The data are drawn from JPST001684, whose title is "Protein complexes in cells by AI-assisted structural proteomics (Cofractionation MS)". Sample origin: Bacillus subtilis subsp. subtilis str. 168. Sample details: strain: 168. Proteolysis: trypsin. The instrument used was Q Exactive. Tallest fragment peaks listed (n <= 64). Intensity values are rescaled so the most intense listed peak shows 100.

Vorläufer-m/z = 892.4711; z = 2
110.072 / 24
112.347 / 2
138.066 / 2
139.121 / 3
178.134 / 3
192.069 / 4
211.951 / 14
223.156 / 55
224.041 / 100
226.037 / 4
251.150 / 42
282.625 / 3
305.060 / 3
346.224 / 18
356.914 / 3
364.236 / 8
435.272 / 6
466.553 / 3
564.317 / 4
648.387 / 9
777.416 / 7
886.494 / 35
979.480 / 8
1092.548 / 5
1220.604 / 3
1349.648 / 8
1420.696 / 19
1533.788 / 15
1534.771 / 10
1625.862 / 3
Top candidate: HIIAEQISDEPTFRK
Confidence: 0.99
Chemical formula: C79H126N22O25; Explained intensity: 55%; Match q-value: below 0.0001; Precursor neutral mass: 1782.928 Da; Order not fixed by the main ion series: H1-I2, S8-D9, P11-K15
Explained peaks: 110.072 is immonium H, 223.156 is a2, 251.150 is b2, 346.224 is b3-18, 364.236 is b3, 435.272 is b4, 564.317 is b5, 648.387 is y5, 777.416 is y6, 979.480 is y8, 1092.548 is y9, 1220.604 is y10, 1349.648 is y11, 1420.696 is y12, 1533.788 is y13